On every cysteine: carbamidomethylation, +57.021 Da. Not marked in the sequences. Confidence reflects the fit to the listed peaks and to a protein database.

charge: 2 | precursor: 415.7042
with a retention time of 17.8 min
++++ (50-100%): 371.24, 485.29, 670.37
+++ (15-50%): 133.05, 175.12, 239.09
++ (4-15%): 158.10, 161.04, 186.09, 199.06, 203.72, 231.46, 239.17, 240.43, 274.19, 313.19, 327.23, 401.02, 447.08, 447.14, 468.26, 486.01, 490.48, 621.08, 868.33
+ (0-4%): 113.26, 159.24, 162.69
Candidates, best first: {"CGQNPVR": "95%"}
Calculated mass: 829.3865 Da; Precursor error: +8.9 ppm; Matched intensity: 63%; Bonds covered: 4 of 6; Taxon: Homo sapiens; Precursor neutral mass: 829.394 Da; Order taken from the database: G2-Q3, P5-V6
Marked peaks: 371.24: y3, 485.29: y4, 670.37: y6, 175.12: y1, 133.05: a1, 468.26: y4-NH3

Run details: Organism of origin: Homo sapiens. The experiment used HCD for fragmentation.